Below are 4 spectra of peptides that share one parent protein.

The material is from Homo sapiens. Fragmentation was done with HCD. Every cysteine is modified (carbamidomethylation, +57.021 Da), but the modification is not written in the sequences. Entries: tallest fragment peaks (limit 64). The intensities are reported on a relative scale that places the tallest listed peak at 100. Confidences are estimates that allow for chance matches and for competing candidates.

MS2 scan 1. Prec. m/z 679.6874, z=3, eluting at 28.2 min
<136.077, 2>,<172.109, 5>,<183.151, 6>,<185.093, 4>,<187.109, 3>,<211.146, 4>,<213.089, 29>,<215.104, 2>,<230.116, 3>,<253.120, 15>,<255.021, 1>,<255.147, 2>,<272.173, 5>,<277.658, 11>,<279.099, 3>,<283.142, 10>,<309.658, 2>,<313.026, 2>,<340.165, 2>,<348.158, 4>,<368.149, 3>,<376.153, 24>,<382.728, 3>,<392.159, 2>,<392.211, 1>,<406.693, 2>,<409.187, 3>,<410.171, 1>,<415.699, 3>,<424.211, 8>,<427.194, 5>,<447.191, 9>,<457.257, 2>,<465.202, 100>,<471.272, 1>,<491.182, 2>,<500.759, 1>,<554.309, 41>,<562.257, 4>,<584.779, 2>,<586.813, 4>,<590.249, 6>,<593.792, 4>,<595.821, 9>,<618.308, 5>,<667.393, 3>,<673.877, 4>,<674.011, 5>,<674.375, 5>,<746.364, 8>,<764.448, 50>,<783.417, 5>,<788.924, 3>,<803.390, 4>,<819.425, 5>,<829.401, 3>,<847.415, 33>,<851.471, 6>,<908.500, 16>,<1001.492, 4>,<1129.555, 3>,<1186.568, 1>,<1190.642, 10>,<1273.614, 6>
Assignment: RLSNM(+15.99)QTPGQGSPLPGQPR 0.99
Marked peaks: internal PL-CO (183.15); internal SP (185.09); internal PL (211.15); internal QT (230.12); y2-NH3 (255.15); y2 (272.17); y5++ (277.66); internal PGQ (283.14); b5++ (309.66); internal PGQG (340.17); y7++ (382.73); b7-NH3++ (415.70); b7++ (424.21); internal PGQGS (427.19); y4 (457.26); b4 (471.27); y5 (554.31); b11-H2O++ (584.78); y12-H2O++ (586.81); b11++ (593.79); y12++ (595.82); b5 (618.31); y6 (667.39); p-NH3+++ (674.01); b6 (746.36); y7 (764.45); b7-CH4SO (783.42); b16++ (819.43); b7-H2O (829.40); b7 (847.42); y8 (851.47); y9 (908.50); b9 (1001.49); b10 (1129.56); b11 (1186.57); y12 (1190.64); b12 (1273.61)

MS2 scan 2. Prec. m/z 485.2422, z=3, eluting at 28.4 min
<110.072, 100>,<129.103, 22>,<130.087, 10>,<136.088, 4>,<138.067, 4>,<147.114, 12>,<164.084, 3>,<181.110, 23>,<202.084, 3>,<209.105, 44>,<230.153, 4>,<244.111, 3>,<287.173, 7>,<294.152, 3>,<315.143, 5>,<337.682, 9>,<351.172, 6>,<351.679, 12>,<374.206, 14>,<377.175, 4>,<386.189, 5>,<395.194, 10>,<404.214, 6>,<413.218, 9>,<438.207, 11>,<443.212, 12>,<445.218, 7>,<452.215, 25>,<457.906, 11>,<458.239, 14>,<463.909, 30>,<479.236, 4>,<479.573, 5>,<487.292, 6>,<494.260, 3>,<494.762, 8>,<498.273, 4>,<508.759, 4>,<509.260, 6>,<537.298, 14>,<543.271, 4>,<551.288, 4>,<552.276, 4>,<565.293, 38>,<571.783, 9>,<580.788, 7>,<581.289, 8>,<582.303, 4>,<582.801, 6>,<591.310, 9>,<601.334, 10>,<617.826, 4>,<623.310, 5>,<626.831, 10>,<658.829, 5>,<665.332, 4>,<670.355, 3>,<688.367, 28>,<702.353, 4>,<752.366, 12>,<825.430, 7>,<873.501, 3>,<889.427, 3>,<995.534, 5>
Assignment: HAWGLHSNISGM(+15.99)K 0.99
Marked peaks: immonium H (110.07); y1-H2O (129.10); y1-NH3 (130.09); y1 (147.11); a2 (181.11); internal SN (202.08); b2 (209.11); y2-CH4SO (230.15); internal WG (244.11); y3-CH4SO (287.17); y2 (294.15); y3 (351.17); b6++ (351.68); y4-CH4SO (374.21); b3-H2O (377.18); b7-H2O++ (386.19); b7++ (395.19); y8-CH4SO++ (413.22); y4 (438.21); b8-H2O++ (443.21); y8++ (445.22); b8++ (452.22); p-CH4SO+++ (463.91); p-H2O+++ (479.24); p-H2O+++ isotope (479.57); y5-CH4SO (487.29); b9++ (508.76); a5 (537.30); b10-H2O++ (543.27); y5 (551.29); b10++ (552.28); b5 (565.29); b11-H2O++ (571.78); b11++ (580.79); b11++ isotope (581.29); y11-CH4SO++ (591.31); y6-CH4SO (601.33); y11++ (623.31); y12-CH4SO++ (626.83); y12++ (658.83); y6 (665.33); y7-CH4SO (688.37); b6 (702.35); y7 (752.37); y8-CH4SO (825.43); y8 (889.43); y10-CH4SO (995.53)

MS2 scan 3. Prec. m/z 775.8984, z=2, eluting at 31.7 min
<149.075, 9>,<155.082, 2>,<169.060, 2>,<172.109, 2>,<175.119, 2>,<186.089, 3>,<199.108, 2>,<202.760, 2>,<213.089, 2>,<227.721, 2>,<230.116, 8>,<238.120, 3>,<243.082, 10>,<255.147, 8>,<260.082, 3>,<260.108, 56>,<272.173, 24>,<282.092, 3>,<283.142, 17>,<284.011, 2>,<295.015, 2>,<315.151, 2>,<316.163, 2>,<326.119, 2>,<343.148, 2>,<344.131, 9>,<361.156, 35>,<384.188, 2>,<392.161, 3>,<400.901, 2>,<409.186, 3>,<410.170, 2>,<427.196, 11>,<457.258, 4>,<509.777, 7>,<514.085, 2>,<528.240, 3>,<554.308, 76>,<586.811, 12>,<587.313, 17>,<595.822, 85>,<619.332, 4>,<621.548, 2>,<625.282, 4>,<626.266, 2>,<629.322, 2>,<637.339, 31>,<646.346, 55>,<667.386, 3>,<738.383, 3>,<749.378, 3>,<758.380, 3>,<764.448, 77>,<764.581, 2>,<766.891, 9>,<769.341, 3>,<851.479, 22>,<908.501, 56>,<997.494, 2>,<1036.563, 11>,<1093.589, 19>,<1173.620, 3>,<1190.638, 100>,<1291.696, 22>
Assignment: MQTPGQGSPLPGQPR 0.99
Marked peaks: internal PG (155.08); y1 (175.12); internal GQ (186.09); internal TP (199.11); internal QT (230.12); b2-NH3 (243.08); y2-NH3 (255.15); b2 (260.11); y2 (272.17); internal PGQ (283.14); b3-H2O (343.15); b3-NH3 (344.13); b3 (361.16); internal QTPG (384.19); internal PGQGS (427.20); y4 (457.26); y10-H2O++ (509.78); y5 (554.31); y12-H2O++ (586.81); y12-NH3++ (587.31); y12++ (595.82); b6-H2O (625.28); b6-NH3 (626.27); y13-H2O++ (637.34); y13++ (646.35); y7 (764.45); p-H2O++ (766.89); b8-H2O (769.34); y8 (851.48); y9 (908.50); b10 (997.49); y10 (1036.56); y11 (1093.59); y12-NH3 (1173.62); y12 (1190.64); y13 (1291.70)

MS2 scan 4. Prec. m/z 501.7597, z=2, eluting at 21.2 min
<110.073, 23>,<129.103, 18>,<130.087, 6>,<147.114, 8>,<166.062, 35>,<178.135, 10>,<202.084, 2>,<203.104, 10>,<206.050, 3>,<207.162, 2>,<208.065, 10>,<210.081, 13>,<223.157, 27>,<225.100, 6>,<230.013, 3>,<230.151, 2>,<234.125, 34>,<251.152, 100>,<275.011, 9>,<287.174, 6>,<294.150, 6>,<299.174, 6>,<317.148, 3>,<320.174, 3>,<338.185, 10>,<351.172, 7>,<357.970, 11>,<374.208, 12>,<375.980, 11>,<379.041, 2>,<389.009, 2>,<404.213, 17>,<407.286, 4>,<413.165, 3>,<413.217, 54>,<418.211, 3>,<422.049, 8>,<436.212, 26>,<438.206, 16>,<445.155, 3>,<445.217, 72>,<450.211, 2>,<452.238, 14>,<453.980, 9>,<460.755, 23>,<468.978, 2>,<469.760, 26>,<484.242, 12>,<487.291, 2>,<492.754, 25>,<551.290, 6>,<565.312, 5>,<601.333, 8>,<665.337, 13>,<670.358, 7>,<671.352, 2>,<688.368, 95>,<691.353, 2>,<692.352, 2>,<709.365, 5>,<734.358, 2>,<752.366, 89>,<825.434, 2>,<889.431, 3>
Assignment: LHSNISGM(+15.99)K 0.99
Marked peaks: immonium H (110.07); y1-H2O (129.10); y1-NH3 (130.09); y1 (147.11); internal SN (202.08); a2 (223.16); internal HS (225.10); y2-CH4SO (230.15); b2 (251.15); y3-CH4SO (287.17); y2 (294.15); b3-H2O (320.17); b3 (338.19); y3 (351.17); y4-CH4SO (374.21); y8-CH4SO++ (413.22); y8-H2O++ (436.21); y4 (438.21); y8++ (445.22); p-CH4SO++ (469.76); y5-CH4SO (487.29); p-H2O++ (492.75); y5 (551.29); b5 (565.31); y6-CH4SO (601.33); y6 (665.34); y7-CH4SO (688.37); b7-H2O (691.35); b7 (709.37); y7-H2O (734.36); y7 (752.37); y8 (889.43)

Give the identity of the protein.
CHD1 helical C-terminal domain containing protein 1 (CHCT1, Q86WR6).

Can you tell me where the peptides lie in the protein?
HAWGLHSNISGMK (169-181), LHSNISGMK (173-181), RLSNMQTPGQGSPLPGQPR (183-201), MQTPGQGSPLPGQPR (187-201).

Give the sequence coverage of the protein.
Out of 236 residues, 32; that is 14%.